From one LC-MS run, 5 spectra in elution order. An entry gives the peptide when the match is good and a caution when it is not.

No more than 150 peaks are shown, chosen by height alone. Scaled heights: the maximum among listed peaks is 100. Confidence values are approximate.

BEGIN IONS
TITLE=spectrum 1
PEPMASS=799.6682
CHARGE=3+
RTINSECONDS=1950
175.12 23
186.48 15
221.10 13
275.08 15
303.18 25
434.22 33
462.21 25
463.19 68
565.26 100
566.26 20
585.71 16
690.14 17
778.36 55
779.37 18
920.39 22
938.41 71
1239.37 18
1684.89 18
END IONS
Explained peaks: y1 at 175.12; y2 at 303.18; y3 at 434.22; y4 at 565.26; y6 at 778.36; y7 at 938.41; b4-H2O at 462.21; b4-NH3 at 463.19; int C(+57.02)N at 275.08; y6 iso1 at 779.37
Top candidate: QHVDPEGTGGSDNYC(+57.02)NVMMQR isolated at M+2 (prob. 90%)
Monoisotopic mass: 2393.9787 Da
Explained intensity: 76%
Residues the ladder does not order: Q1-Y14, N16-V17

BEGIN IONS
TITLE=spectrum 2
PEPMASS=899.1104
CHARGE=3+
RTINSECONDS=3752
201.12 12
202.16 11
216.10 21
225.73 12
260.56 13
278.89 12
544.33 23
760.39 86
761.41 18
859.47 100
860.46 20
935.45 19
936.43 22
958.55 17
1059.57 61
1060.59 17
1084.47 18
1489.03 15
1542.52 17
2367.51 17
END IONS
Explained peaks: y5 at 544.33; y7 at 760.39; y8 at 859.47; y9 at 958.55; y10 at 1059.57; b2 at 201.12; b8 at 935.45; int SQ at 216.10
Top candidate: SIYHFMGVSSFSQYTVVSEANLAR isolated at M+2 (prob. 90%)
Monoisotopic mass: 2692.2955 Da
Explained intensity: 63%
Residues the ladder does not order: S1-I2, Y3-V8, S9-Y14, S18-E19, A20-R24

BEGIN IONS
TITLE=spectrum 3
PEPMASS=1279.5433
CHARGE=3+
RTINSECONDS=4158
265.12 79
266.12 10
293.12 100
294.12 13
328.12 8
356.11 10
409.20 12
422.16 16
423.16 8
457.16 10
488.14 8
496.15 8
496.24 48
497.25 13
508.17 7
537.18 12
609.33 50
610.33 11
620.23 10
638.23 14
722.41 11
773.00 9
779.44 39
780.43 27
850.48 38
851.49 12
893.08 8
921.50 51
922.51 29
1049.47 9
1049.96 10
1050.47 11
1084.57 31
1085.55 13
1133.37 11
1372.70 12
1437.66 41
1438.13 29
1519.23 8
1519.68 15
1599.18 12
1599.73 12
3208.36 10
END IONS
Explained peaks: y3 at 409.20; y4 at 496.24; y5 at 609.33; y6 at 722.41; y7 at 779.44; y8 at 850.48; y9 at 921.50; y10 at 1084.57; y18++ at 1049.47; b2 at 293.12; b3 at 422.16; b4 at 537.18; b5 at 638.23; b9 at 1133.37; b5-H2O at 620.23; a2 at 265.12; a2 iso1 at 266.12; b2 iso1 at 294.12; b3 iso1 at 423.16; y4 iso1 at 497.25; y5 iso1 at 610.33; y9 iso1 at 922.51
Top candidate: YEEDTC(+57.02)YGDAGSAFAVHDTEEDTWYAAGILSFDK isolated at M+3 (prob. 90%)
Monoisotopic mass: 3832.5999 Da
Explained intensity: 69%
Residues the ladder does not order: Y1-E2, C6-D9, A10-V16, H17-W24, F32-K34

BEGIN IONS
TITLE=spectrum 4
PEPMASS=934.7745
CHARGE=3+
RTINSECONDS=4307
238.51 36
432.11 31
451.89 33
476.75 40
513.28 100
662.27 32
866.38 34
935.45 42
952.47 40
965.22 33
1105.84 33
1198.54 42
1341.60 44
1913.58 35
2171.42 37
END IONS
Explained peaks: y7 at 866.38; y12 at 1341.60; b5 at 513.28; b10 at 952.47; b10++ at 476.75; b12 at 1198.54
Top candidate: RGEAVPEAAAMDYVAGYALC(+57.02)LDMTAR isolated at M+1 (prob. 60%) / other (prob. 40%)

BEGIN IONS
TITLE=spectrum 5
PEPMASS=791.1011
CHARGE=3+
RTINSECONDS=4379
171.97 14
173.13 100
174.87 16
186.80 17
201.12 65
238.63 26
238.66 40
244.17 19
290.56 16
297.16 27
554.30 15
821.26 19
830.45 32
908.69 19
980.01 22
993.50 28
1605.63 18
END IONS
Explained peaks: y4 at 554.30; y6 at 830.45; y7 at 993.50; b2 at 201.12; a2 at 173.13; int PQA at 297.16
Top candidate: SLEPQALLGLQNLYYLHLER isolated at M+1 (prob. 60%) / other (prob. 40%)

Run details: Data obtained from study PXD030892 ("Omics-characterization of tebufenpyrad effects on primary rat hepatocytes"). Species: Rattus norvegicus. Sample conditions: treatment: vehicle (DMSO); dose: 0 µM (1% DMSO); time: 24 h. The digest was prepared with trypsin. The mass spectrometer used for acquisition was Q Exactive.